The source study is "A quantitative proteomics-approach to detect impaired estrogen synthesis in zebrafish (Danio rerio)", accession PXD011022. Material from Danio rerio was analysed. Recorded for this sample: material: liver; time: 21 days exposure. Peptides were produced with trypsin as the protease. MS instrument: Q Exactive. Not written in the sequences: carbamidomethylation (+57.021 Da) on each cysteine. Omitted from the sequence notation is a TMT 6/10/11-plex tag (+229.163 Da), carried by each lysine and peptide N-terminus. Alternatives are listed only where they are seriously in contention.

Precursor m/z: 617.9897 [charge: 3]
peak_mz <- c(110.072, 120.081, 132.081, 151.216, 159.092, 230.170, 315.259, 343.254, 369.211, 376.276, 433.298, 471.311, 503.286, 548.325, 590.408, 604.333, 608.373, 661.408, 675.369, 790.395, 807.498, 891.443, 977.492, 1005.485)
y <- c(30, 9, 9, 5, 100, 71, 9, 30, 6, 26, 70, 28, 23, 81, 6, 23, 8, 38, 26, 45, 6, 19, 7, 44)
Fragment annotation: 159.09 W immonium, 230.17 whole tag, 315.26 a1, 343.25 b1, 376.28 y1, 433.30 y2, 503.29 b2, 548.33 y3, 604.33 b3, 661.41 y4, 675.37 b4, 790.40 b5, 891.44 b6, 977.49 a7, 1005.49 b7
Possible sequences:
#1 ICTADTNWLDGK, 99%
Mods: only the fixed ones | Elemental formula: C75[13C]8H132N18[15N]2O25S | Monoisotopic mass: 1850.9602 Da | Mass error: -7.0 ppm | Bonds covered: 11 of 11 | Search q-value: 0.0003 | Order not shown by the fragments: none